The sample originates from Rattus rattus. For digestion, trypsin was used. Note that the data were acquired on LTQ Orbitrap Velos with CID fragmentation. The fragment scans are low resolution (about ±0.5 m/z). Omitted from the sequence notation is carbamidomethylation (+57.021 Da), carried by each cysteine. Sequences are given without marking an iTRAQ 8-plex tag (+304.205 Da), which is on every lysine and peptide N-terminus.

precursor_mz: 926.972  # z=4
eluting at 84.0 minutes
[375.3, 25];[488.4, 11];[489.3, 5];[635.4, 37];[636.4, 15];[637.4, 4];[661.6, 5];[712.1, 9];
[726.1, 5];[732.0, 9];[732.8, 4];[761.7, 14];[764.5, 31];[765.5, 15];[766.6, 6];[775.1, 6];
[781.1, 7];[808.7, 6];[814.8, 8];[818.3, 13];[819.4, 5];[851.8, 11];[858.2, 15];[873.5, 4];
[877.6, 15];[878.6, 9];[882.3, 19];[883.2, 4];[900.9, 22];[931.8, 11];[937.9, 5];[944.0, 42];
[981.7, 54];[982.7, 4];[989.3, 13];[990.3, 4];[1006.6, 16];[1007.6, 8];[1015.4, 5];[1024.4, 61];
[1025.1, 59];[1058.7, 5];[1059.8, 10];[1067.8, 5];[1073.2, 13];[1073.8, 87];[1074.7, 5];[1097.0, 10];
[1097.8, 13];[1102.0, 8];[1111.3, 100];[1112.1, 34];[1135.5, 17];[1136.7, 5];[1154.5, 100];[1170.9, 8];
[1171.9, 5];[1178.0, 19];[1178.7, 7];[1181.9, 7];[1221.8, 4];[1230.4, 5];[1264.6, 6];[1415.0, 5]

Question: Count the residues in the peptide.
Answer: Residue count: 29.

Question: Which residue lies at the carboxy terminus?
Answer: R, that is, arginine.

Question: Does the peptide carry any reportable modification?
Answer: Modifications to report: none.

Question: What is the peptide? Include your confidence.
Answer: GRLHPDLQSNVLQVDSEFTEEEIEFLEAR
Posterior probability: 99%

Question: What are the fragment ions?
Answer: {"y3": 375.3, "y4": 488.4, "y4 iso1": 489.3, "y5": 635.4, "y5 iso1": 636.4, "b10^2": 712.1, "b17^3": 732.0, "b11^2": 761.7, "y6": 764.5, "y6 iso1": 765.5, "b19^3": 814.8, "b12^2": 818.3, "y7": 877.6, "y7 iso1": 878.6, "b13^2": 882.3, "b21^3": 900.9, "b14^2": 931.8, "b15^2": 989.3, "y8": 1006.6, "y8 iso1": 1007.6, "b24^3": 1024.4, "b17^2": 1097.0, "b26^3": 1111.3, "y9": 1135.5, "y9 iso1": 1136.7, "b18^2": 1170.9, "b28^3": 1178.0, "b8": 1221.8, "y10": 1264.6, "b22^2": 1415.0}